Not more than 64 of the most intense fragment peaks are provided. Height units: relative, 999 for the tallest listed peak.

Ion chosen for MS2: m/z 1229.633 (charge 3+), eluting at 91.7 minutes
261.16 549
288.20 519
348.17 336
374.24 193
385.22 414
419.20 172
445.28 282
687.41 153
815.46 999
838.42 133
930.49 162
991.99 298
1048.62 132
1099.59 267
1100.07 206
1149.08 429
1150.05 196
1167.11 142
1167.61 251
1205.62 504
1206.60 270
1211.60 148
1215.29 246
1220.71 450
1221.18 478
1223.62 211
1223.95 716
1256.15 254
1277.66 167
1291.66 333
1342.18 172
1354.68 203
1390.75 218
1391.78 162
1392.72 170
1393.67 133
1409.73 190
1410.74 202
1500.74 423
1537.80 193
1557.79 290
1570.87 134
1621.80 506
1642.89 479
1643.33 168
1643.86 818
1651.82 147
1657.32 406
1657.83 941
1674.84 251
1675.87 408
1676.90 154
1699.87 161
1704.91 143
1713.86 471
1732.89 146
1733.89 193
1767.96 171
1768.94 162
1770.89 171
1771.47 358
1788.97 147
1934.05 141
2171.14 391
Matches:
- RLDQVEQELNELRETEGGTVLTATTSELEAINK, 0.90
Elemental formula: C154H260N44O60
Bond coverage: 15 of 32
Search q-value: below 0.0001
Protein: Structural maintenance of chromosomes protein 3 (SMC3, Q9UQE7)
Protein positions: 839-871
Fragment assignments:
* 261.16 = y2+
* 374.24 = y3+
* 385.22 = b3+
* 445.28 = y4+
* 687.41 = y6+
* 991.99 = b16++
* 1149.08 = b20++
* 1167.11 = y22++
* 1167.61 = y22++ isotope
* 1205.62 = b21++
* 1223.62 = precursor-H2O+++
* 1223.95 = precursor-NH3+++
* 1256.15 = b22++
* 1277.66 = y12+
* 1291.66 = b23++
* 1342.18 = b24++
* 1354.68 = b11+
* 1390.75 = y13+
* 1392.72 = b25++
* 1409.73 = y26++
* 1500.74 = b27++
* 1621.80 = b29++
* 1643.33 = y30-NH3++
* 1651.82 = y30++
* 1657.32 = b30++
* 1657.83 = b30++ isotope
* 1704.91 = y17+
* 1713.86 = b31++
* 1770.89 = b32++

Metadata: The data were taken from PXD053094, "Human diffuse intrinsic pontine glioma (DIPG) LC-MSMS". This one is from Homo sapiens. The sample: material: anti-Flag immunoprecipitate from whole-cell lysate; extract: Flag affinity pull-down, SDS-PAGE gel bands. Protease: trypsin. The instrument was Q Exactive HF, and the fragmentation method was HCD.